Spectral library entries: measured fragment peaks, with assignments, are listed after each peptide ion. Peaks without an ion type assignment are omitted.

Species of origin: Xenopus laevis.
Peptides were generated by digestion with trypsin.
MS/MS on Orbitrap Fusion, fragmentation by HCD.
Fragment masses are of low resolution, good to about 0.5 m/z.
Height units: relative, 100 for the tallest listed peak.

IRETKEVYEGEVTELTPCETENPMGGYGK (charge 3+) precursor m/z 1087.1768
-----
129.19 / 22% [y1-H2O+]
136.02 / 26% [imm Y]
147.18 / 14% [y1+]
187.09 / 11% [y2-NH3+]
204.11 / 16% [y2+]
270.04 / 15% [b2+]
367.17 / 18% [y3+]
399.14 / 13% [b3+]
424.17 / 15% [y4+]
481.24 / 21% [y5+]
574.89 / 11% [b9++]
667.95 / 54% [b11++]
709.36 / 55% [y7+]
717.38 / 29% [b12++]
742.51 / 41% [y14++]
768.02 / 26% [b13++]
823.23 / 66% [y8+]
824.24 / 25% [y8+ 13C]
832.64 / 40% [b14++]
889.06 / 58% [b15++]
930.76 / 24% [b16-H2O++]
939.69 / 49% [b16++]
1148.66 / 22% [b9+]
1382.55 / 100% [y13+]
1483.66 / 26% [y14+]
1596.78 / 20% [y15+]
1663.85 / 6% [b14+]
-----
Assignment confidence: 99%

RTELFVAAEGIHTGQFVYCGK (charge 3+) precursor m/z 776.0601
-----
129.11 / 62% [a1+ or y1-H2O+]
136.09 / 41% [imm Y]
147.13 / 23% [y1+]
204.09 / 58% [y2+]
240.11 / 41% [b2-H2O+]
258.12 / 34% [b2+]
307.18 / 60% [y3+]
373.70 / 15% [b6++]
409.23 / 26% [b7++]
453.15 / 14% [y4-NH3+]
470.17 / 60% [y4+]
471.17 / 22% [y4+ 13C]
509.73 / 14% [b9++]
569.22 / 14% [y5+]
570.42 / 65% [y10++]
585.33 / 17% [b11-H2O++]
647.47 / 39% [y18+++ or b5+]
655.63 / 24% [y12++]
662.95 / 55% [b12++]
746.46 / 28% [b6+ or y14-H2O++]
770.34 / 79% [p-H2O+++]
879.58 / 100% [b16++]
901.33 / 34% [y8+]
902.43 / 24% [y8+ 13C]
929.22 / 64% [b17++]
1002.38 / 49% [y9+]
1074.47 / 51% [b10+]
1139.51 / 30% [y10+]
1187.61 / 60% [b11+]
1188.57 / 50% [b11+ 13C]
1309.65 / 7% [y12+]
1310.56 / 7% [y12+ 13C]
1324.69 / 5% [b12+]
1580.79 / 3% [y15+]
1826.84 / 2% [y17+]
-----
Assignment confidence: 99%

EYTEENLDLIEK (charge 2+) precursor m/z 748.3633
-----
129.16 / 45% [y1-H2O+]
136.06 / 90% [imm Y]
147.09 / 30% [y1+]
265.10 / 100% [a2+]
276.13 / 26% [y2+]
293.21 / 45% [b2+]
376.18 / 18% [b3-H2O+]
389.11 / 16% [y3+]
487.17 / 30% [y8++]
502.34 / 19% [y4+]
505.10 / 14% [b4-H2O+]
617.35 / 31% [y5+]
844.46 / 43% [y7+]
956.49 / 17% [y8-NH3+]
973.52 / 50% [y8+]
974.54 / 23% [y8+ 13C]
1102.58 / 17% [y9+]
1185.58 / 8% [y10-H2O+]
1202.51 / 25% [b10-H2O+]
1203.56 / 41% [y10+]
1204.52 / 23% [y10+ 13C]
-----
Assignment confidence: 98%